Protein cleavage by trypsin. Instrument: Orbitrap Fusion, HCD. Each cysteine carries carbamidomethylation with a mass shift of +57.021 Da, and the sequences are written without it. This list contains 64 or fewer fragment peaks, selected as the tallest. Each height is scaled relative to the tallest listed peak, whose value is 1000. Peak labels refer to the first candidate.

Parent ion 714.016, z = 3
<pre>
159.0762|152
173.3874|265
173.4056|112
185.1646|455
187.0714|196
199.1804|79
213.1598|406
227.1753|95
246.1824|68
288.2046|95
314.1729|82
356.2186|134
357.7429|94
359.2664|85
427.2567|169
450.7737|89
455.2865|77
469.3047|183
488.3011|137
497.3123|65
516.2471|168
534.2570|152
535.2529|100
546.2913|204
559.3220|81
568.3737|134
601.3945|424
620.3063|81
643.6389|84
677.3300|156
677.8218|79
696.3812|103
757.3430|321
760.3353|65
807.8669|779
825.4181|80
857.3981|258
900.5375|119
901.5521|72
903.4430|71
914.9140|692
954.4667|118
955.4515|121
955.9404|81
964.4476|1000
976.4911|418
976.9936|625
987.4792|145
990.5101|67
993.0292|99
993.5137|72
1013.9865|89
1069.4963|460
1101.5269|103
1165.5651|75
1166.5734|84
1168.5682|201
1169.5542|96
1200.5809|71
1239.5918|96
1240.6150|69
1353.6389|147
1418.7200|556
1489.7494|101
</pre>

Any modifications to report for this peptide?
Yes. What should be reported: deamidation on N11.

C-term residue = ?
Residue: arginine (R).

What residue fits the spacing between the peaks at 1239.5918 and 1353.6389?
Between the peaks lies a gap of 114.0471, matching asparagine (N), for which the residue mass is 114.0429.

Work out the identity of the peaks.
y2 at 288.2046, y5 at 559.3220, y6 at 696.3812, y7 at 825.4181, y8 at 954.4667, y9 at 1069.4963, y9²⁺ at 535.2529, y10 at 1168.5682, y11 at 1239.5918, y11²⁺ at 620.3063, y12 at 1353.6389, y12²⁺ at 677.3300, y13²⁺ at 757.3430, y14²⁺ at 807.8669, y15²⁺ at 857.3981, y16²⁺ at 914.9140, y17²⁺ at 964.4476, y18²⁺ at 1013.9865, b2 at 213.1598, b4 at 427.2567, y17-NH3²⁺ at 955.9404, b9-NH3 at 955.4515, b11-NH3 at 1169.5542, a2 at 185.1646, int VVD at 314.1729

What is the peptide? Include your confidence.
LVVDVTCNAVN[Deamidated]EEHAAELR
Estimated confidence: probable, 95%

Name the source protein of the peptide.
NAD-dependent malic enzyme (FEAC_08740, A0A0D8FVY8), residues 49 to 67.

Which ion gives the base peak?
The peak at m/z 964.4476 is the ion y17²⁺, which here means the last 17 residues (VDVTCNAVNEEHAAELR), charge 2+.

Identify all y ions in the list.
y2, y5, y6, y7, y8, y9, y10, y11, y12, y13, y14, y15, y16, y17 and y18.

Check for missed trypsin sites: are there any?
There are none.